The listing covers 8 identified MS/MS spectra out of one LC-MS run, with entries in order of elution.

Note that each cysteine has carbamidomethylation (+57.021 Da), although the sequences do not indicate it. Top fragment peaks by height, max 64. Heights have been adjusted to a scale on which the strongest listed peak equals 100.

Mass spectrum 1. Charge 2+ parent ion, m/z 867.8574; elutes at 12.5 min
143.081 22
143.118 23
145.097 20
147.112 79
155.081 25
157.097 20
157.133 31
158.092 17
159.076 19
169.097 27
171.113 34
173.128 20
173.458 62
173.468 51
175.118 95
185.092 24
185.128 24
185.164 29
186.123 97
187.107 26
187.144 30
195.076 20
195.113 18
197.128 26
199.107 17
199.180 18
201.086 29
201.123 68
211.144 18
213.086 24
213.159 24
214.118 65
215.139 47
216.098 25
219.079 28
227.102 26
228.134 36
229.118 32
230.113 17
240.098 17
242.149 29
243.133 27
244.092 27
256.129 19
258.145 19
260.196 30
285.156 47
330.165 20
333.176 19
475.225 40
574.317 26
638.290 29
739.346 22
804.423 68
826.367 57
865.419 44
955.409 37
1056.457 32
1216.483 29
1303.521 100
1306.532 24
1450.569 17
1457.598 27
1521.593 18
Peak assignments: 158.092 is y1-NH3+ | 175.118 is y1+ | 186.123 is a2+ | 214.118 is b2+ | 285.156 is b3+ | 475.225 is y4+ | 638.290 is y5+ | 826.367 is y7+ | 955.409 is y8+ | 1056.457 is y9+ | 1216.483 is y10+ | 1303.521 is y11+ | 1457.598 is y13-CH4SO+ | 1521.593 is y13+
Rank 1: NVAM[Oxidation]SCTESTYGNER - confident
Order not fixed by the main ion series: N1-V2, S9-T10, G12-E14

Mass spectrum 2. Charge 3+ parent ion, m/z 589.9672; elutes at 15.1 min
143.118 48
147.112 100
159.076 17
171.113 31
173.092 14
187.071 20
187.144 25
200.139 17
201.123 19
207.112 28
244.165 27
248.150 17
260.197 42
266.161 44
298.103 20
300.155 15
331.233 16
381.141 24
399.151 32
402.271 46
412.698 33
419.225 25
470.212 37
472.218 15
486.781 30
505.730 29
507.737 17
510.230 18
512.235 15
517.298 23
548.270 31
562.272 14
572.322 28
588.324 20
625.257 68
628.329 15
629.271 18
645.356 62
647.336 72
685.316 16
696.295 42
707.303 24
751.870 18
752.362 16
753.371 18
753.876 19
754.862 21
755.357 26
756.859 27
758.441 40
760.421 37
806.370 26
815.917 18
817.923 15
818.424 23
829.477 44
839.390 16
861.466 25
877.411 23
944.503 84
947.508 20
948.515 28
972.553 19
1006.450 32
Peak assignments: 147.112 is y1+ | 159.076 is DA-CO internal | 187.071 is DA internal | 200.139 is AK internal | 248.150 is b2-H2O+ | 260.197 is y2+ | 266.161 is b2+ | 300.155 is DAI internal | 331.233 is y3+ | 402.271 is y4+ | 412.698 is b7++ | 470.212 is b8++ | 505.730 is b9++ | 510.230 is b4+ | 517.298 is y5+ | 562.272 is b10++ | 572.322 is y11++ | 625.257 is b5+ | 628.329 is y6-NH3+ | 645.356 is y6+ | 696.295 is b6+ | 751.870 is y14++ | 758.441 is y7+ | 815.917 is y15++ | 829.477 is y8+ | 944.503 is y9+
Rank 1: HKEDDAKDAIQDAAIK - confident
Order not fixed by the main ion series: E3-D4

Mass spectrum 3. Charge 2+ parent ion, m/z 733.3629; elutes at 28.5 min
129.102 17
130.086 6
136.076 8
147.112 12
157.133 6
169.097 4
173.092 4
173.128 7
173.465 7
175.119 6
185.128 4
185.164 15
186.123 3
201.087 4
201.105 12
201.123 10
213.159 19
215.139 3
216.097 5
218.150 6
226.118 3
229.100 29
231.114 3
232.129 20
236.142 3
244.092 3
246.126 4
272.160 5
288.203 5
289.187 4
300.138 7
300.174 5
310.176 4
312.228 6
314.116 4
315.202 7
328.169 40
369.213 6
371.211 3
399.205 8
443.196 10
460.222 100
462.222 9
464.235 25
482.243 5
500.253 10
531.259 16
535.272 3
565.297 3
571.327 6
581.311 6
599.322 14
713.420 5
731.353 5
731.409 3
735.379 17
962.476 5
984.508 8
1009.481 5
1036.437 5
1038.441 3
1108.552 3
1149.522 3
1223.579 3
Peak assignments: 129.102 is y1-H2O+ | 130.086 is y1-NH3+ | 147.112 is y1+ | 201.123 is y2-NH3+ | 218.150 is y2+ | 226.118 is b2-NH3+ | 272.160 is y3-NH3+ | 289.187 is y3+ | 565.297 is y5+ | 1009.481 is y9+ | 1108.552 is y10+ | 1223.579 is y11+
Rank 1: KNDVSEEVFEAAK - fairly confident
Order not fixed by the main ion series: K1-N2, S5-V8, F9-E10

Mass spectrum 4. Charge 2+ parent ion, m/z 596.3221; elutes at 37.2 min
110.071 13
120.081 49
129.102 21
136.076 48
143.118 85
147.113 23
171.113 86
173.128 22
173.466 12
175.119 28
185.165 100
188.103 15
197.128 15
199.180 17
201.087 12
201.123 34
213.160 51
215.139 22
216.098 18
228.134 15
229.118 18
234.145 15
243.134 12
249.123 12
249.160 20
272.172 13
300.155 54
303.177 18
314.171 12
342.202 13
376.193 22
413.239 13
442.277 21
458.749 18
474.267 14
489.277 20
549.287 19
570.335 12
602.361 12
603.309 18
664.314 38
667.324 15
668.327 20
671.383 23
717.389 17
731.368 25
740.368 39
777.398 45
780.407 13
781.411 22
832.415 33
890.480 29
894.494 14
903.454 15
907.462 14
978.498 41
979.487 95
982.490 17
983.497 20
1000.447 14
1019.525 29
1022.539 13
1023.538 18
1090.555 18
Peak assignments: 120.081 is imm. F | 175.119 is y1+ | 185.165 is a2+ | 213.160 is b2+ | 300.155 is AID internal | 314.171 is EAI internal | 474.267 is y4+ | 603.309 is y5+ | 731.368 is y6+ | 832.415 is y7+ | 979.487 is y8+
Rank 1: LVFTQEAIDR - confident
Order not fixed by the main ion series: L1-V2, A7-D9

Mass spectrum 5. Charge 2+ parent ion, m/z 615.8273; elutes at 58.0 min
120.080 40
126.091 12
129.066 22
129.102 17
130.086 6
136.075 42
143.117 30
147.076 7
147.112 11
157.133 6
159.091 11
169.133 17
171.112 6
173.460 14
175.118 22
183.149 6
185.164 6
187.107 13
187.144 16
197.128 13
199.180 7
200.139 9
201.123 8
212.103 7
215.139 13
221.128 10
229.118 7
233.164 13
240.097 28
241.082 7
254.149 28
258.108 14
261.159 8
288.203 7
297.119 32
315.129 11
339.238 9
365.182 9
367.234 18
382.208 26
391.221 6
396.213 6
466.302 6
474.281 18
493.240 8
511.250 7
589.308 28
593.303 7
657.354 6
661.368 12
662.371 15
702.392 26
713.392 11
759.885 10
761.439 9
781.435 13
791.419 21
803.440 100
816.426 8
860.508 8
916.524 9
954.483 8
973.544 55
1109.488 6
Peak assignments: 159.091 is imm. W | 175.118 is y1+ | 240.097 is b2-H2O+ | 241.082 is b2-NH3+ | 258.108 is b2+ | 288.203 is y2+ | 297.119 is b3-H2O+ | 315.129 is b3+ | 474.281 is y3+ | 511.250 is b5-H2O+ | 589.308 is y4+ | 702.392 is y5+ | 803.440 is y6+ | 916.524 is y7+ | 973.544 is y8+
Rank 1: EQGITIDWIR - confident
Order not fixed by the main ion series: E1-Q2

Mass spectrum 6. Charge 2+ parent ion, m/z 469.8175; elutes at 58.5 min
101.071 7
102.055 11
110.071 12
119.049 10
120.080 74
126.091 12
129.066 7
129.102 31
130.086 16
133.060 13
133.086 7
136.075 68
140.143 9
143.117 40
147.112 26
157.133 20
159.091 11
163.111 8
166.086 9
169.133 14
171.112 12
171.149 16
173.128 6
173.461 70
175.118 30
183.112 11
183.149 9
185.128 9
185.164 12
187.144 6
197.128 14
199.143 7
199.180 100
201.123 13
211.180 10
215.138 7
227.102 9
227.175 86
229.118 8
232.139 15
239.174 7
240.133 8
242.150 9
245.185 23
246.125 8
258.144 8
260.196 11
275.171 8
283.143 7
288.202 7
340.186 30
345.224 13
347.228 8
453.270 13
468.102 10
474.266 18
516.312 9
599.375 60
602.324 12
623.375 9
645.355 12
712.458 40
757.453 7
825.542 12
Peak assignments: 102.055 is imm. E | 129.102 is y1-H2O+ | 130.086 is y1-NH3+ | 147.112 is y1+ | 199.180 is a2+ | 227.175 is b2+ | 260.196 is y2+ | 340.186 is IPE internal | 453.270 is LIPE internal | 599.375 is y5+ | 712.458 is y6+ | 825.542 is y7+
Rank 1: ILIPELIK - fairly confident
Order not fixed by the main ion series: P4-L6

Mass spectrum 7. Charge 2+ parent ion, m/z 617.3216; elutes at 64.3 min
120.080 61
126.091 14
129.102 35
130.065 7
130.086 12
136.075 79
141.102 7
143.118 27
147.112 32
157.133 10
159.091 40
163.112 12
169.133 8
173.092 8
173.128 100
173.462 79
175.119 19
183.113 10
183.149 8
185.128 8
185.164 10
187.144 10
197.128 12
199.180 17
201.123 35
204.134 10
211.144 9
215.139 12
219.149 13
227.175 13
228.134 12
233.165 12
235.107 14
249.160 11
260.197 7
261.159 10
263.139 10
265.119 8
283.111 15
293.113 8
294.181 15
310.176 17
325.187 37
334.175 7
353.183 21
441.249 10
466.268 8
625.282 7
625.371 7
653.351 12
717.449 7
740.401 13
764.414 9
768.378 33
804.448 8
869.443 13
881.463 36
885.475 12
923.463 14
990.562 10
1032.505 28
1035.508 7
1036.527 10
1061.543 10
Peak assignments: 129.102 is y1-H2O+ | 130.086 is y1-NH3+ | 136.075 is imm. Y | 147.112 is y1+ | 310.176 is y2+ | 325.187 is a4+ | 353.183 is b4+ | 466.268 is b5+ | 653.351 is y5+ | 768.378 is y6+ | 881.463 is y7+
Rank 1: [Gln->pyro-Glu]-QAGLLDTELYK - confident
Order not fixed by the main ion series: Q1-L4, T7-L9

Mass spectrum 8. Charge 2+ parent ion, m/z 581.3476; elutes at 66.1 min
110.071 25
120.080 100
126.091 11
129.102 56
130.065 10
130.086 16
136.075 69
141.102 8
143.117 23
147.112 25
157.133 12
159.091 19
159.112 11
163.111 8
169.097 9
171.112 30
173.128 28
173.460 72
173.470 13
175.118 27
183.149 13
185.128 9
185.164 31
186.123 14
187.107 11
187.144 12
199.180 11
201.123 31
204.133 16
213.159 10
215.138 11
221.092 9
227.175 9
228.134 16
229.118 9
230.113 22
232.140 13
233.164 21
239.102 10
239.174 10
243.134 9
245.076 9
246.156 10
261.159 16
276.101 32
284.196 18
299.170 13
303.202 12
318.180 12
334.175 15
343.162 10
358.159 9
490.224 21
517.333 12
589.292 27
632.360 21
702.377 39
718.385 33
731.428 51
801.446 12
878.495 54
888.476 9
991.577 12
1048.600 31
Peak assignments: 120.080 is imm. F | 129.102 is y1-H2O+ | 130.086 is y1-NH3+ | 143.117 is a2+ | 147.112 is y1+ | 171.112 is b2+ | 186.123 is y2-H2O+ | 187.107 is y2-NH3+ | 204.133 is y2+ | 284.196 is b3+ | 303.202 is y3+ | 318.180 is GLF internal | 517.333 is y5+ | 632.360 is y6+ | 731.428 is y7+ | 878.495 is y8+ | 991.577 is y9+ | 1048.600 is y10+
Rank 1: IGLFVDTLVGK - confident
Order not fixed by the main ion series: T7-L8

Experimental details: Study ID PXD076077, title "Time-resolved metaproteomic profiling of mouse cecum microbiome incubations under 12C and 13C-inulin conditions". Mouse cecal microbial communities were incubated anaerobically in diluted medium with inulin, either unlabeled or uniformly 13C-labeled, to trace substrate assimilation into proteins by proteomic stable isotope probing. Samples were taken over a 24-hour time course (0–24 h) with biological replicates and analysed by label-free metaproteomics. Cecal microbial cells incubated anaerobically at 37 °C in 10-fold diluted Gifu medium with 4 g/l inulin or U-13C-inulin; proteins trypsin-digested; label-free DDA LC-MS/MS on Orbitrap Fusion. Protease: trypsin. Instrument and fragmentation method: Orbitrap Fusion, HCD.